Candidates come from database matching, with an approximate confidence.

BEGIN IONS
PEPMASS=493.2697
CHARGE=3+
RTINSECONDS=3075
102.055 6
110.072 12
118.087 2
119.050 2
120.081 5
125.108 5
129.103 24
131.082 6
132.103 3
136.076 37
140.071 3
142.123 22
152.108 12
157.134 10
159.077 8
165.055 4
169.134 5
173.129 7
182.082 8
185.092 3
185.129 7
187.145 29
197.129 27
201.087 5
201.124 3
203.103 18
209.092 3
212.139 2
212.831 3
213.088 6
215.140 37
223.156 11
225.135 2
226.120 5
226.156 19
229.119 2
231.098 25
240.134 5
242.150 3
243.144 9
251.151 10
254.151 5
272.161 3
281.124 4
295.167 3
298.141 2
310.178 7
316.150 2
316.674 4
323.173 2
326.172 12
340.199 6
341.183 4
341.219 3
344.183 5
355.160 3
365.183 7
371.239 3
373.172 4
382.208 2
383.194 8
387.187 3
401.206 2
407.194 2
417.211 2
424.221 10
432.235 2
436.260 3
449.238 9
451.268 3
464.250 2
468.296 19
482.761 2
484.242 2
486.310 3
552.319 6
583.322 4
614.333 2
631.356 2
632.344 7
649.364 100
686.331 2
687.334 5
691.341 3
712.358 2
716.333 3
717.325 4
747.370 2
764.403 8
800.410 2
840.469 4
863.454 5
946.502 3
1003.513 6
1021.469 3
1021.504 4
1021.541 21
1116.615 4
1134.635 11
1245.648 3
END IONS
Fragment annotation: [(182.08, "y1 +Y"), (310.18, "y2 +K"), (424.22, "y3 +N"), (552.32, "y4 +K"), (649.36, "y5 +P"), (764.40, "y6 +D"), (863.45, "y7 +V"), (432.24, "y7^2"), (482.76, "y8^2 +T"), (1021.54, "y9 +G"), (1134.64, "y10 +L"), (632.34, "y11^2 +E"), (215.14, "b2 +LT"), (344.18, "b3 +E"), (407.19, "y3-NH3"), (316.67, "y5-NH3^2"), (747.37, "y6-NH3"), (946.50, "y8-H2O"), (1003.51, "y9-H2O"), (1116.62, "y10-H2O"), (1245.65, "y11-H2O"), (197.13, "b2-H2O"), (326.17, "b3-H2O"), (187.15, "a2"), (131.08, "internal GT-CO"), (159.08, "internal GT"), (173.13, "internal TV-CO"), (185.09, "internal DP-CO"), (201.12, "internal TV"), (203.10, "internal TE-CO"), (213.09, "internal DP"), (226.16, "internal PK"), (231.10, "internal TE"), (243.14, "internal KN"), (254.15, "internal LGT-H2O"), (272.16, "internal LGT"), (298.14, "internal TVD-H2O"), (316.15, "internal TVD"), (340.20, "internal PKN"), (341.18, "internal DPK"), (371.24, "internal KNK"), (373.17, "internal GTVD"), (401.21, "internal TELG"), (468.30, "internal PKNK"), (102.06, "E immonium"), (136.08, "Y immonium")]
Call: LTELGTVDPKNKY, probability 99%
Modifications: none
Precursor error: +3.3 ppm
Share of listed intensity explained: 66%
Bonds covered: 11 of 12
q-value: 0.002
Protein match: Ras GTPase-activating-like protein IQGAP1 (IQGAP1, P46940)
Organism: Homo sapiens
Observed mass: 1476.787 Da

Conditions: Sample species: Homo sapiens. Recorded for this sample: extract: MHC class I immunoprecipitated peptides. Protease treatment was omitted before the peptides were measured. What were the spectra measured on? orbitrap.